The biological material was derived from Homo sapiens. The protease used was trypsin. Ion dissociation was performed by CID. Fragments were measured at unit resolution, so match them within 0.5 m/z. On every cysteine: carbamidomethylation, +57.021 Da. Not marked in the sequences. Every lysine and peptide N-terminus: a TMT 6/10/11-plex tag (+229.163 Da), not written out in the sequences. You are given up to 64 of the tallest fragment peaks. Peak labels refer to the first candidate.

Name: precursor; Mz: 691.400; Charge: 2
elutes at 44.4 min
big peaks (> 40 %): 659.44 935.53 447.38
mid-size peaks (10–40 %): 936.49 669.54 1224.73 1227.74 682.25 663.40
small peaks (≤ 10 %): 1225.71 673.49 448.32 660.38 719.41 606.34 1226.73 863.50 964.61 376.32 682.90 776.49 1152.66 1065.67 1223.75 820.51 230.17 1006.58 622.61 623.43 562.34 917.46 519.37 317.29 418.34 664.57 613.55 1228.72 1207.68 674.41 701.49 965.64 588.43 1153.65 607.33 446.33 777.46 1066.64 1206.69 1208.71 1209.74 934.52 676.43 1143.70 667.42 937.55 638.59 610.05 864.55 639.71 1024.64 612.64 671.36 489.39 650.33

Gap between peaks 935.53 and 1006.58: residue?
A difference of 71.05 is observed; it matches alanine (A), residue mass 71.04.

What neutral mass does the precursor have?
Applying (m/z − 1.00728) × 2 yields 1380.785 Da.

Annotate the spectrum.
317.29 = b1; 376.32 = y1; 418.34 = b2; 447.38 = y2; 448.32 = y2 13C; 519.37 = b3; 562.34 = y3; 588.43 = b4-H2O; 606.34 = b4; 607.33 = b4 13C; 663.40 = y4; 664.57 = y4 13C; 682.25 = p-H2O++; 701.49 = b5-H2O; 719.41 = b5; 776.49 = y5; 777.46 = y5 13C; 820.51 = b6; 863.50 = y6; 864.55 = y6 13C; 917.46 = b7-H2O; 935.53 = b7; 936.49 = b7 13C; 964.61 = y7; 965.64 = y7 13C; 1006.58 = b8; 1065.67 = y8; 1066.64 = y8 13C

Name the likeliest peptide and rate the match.
#1 STTSITDAK (99%)

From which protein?
Anillin (ANLN, Q9NQW6), residues 299 to 307.